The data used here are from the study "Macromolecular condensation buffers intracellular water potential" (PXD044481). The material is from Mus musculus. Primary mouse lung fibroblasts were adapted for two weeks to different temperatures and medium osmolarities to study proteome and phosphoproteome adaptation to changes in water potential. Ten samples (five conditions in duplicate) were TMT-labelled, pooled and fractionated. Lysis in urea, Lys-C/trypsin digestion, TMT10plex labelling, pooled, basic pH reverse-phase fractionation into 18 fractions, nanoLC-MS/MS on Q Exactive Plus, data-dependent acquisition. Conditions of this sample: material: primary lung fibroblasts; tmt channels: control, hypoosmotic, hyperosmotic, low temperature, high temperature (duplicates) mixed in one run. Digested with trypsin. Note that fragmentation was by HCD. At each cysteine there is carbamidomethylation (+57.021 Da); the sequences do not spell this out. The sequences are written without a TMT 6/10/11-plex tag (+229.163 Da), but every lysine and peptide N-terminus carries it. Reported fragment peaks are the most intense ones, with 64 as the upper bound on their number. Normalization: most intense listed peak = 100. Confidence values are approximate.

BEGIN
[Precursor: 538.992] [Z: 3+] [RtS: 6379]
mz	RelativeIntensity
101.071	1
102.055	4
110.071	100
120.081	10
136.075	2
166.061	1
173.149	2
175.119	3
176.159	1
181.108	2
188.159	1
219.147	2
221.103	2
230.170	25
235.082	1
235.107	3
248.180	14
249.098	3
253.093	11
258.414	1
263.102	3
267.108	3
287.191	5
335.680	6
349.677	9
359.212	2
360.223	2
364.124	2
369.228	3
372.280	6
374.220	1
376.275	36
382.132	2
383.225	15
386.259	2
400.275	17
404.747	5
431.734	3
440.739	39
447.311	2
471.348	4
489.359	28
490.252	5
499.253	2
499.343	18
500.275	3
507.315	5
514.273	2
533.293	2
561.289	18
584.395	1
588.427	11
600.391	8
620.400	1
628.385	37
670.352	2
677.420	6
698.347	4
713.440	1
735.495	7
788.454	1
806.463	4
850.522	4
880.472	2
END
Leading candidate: GIVEHDFVIK
Certainty: secure
Not ruled out: none in contention
Elemental formula: C70[13C]8H125N15[15N]2O19
Calculated mass: 1613.9547 Da
Matched intensity: 77%
Cleavages seen: 9 of 9
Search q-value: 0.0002
Taxon: Mus musculus
Observed mass: 1613.954 Da
Order taken from the database: none
Fragment matches:
110.071	Imm-H
440.739	b6++
628.385	b4
376.275	y1
489.359	y2
230.170	whole tag
499.343	b3
400.275	b2
383.225	b5++
253.093	int. HD
588.427	y3
120.081	Imm-F
600.391	a4
735.495	y4
372.280	a2
287.191	b1
102.055	Imm-E
850.522	y5
471.348	a3
235.107	int. DF-CO
267.108	int. EH
263.102	int. DF
431.734	b6-H2O++
249.098	int. EH-H2O
364.124	int. EHD-H2O
514.273	b7++
382.132	int. EHD
880.472	b6
374.220	b5-H2O++
Probable co-eluting peptide: EMAHLEGLMK, charge 3, m/z 539.63; its peaks: b2 490.252, y2 507.315, b3 561.289, y3 620.400, y4 677.420, b4 698.347, y5 806.463